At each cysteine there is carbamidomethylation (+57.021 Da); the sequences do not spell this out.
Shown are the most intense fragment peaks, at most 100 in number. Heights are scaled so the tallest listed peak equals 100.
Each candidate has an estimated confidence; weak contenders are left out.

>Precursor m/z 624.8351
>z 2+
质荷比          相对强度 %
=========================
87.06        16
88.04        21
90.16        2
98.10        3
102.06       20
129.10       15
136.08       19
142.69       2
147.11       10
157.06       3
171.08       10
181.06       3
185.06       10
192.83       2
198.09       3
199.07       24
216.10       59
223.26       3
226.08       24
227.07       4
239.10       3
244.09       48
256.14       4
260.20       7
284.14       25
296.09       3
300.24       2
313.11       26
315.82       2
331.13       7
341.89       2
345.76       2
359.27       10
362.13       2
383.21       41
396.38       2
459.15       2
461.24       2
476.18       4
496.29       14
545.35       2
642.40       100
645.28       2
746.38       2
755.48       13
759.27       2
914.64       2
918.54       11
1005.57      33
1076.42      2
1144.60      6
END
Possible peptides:
- NESYIPWVLK (99%)
Modified residues: none | Chemical formula: C60H89N13O16 | Calculated monoisotopic mass: 1247.6550 Da | Mass error: +0.5 ppm | Matched intensity: 81% | Backbone bonds with an ion: 8 of 9 | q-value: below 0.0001 | Protein match: Putative methyltransferase type 11 (NVIE_007720, A0A060HN51) | Species: Nitrososphaera viennensis | Precursor neutral mass: 1247.656 Da
Labelled peaks:
- y1, 147.11
- y2, 260.20
- y3, 359.27
- y4, 545.35
- y5, 642.40
- y6, 755.48
- y7, 918.54
- y8, 1005.57
- b2, 244.09
- b3, 331.13
- y1-H2O, 129.10
- b2-H2O, 226.08
- b2-NH3, 227.07
- b3-H2O, 313.11
- b4-H2O, 476.18
- a1, 87.06
- a2, 216.10
- internal PW-CO, 256.14
- internal PW, 284.14
- internal PWV, 383.21
- internal SYIP, 461.24
- internal IPWV, 496.29
- imm(E), 102.06
- imm(Y), 136.08

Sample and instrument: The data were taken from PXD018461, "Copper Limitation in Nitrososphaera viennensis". The specimen is from Nitrososphaera viennensis EN76. Conditions of this sample: strain: EN76; material: cells; treatment: copper limitation (TETA chelator); time: 13 days; extract: TRIzol protein extract. Enzyme used for proteolysis: trypsin. Acquisition was done on Q Exactive Plus. Where isotope peaks gave a fragment's charge, it was converted to its singly charged m/z.